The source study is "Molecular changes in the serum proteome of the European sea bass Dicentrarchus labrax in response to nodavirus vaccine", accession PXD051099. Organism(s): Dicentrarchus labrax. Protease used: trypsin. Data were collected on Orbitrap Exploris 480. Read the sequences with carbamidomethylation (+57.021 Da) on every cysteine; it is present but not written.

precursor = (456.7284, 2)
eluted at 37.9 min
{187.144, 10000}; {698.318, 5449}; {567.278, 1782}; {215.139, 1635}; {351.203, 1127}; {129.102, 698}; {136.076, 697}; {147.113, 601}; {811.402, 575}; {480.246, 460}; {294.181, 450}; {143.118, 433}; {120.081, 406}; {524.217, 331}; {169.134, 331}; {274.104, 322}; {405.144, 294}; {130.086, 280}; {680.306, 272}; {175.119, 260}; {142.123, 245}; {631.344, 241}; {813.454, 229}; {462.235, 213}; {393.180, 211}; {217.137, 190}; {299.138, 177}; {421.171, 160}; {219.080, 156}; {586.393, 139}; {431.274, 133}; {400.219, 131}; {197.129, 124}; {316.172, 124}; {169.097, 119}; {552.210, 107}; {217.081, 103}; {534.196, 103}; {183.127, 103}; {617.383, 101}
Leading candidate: TLMSEGFK - confident
Mods: none
Calculated mass: 911.4423 Da
Precursor error: -0.0 ppm
Explained intensity: 85%
Cleavages seen: 7 of 7
Protein's organism: Dicentrarchus labrax
Annotated peaks:
147.11: y1+
294.18: y2+
351.20: y3+
480.25: y4+
567.28: y5+
698.32: y6+
811.40: y7+
215.14: b2+
129.10: y1-H2O+
130.09: y1-NH3+
462.24: y4-H2O+
680.31: y6-H2O+
197.13: b2-H2O+
187.14: a2+
217.08: SE internal
219.08: MS internal
274.10: SEG internal
405.14: MSEG internal
421.17: SEGF internal
120.08: Imm-F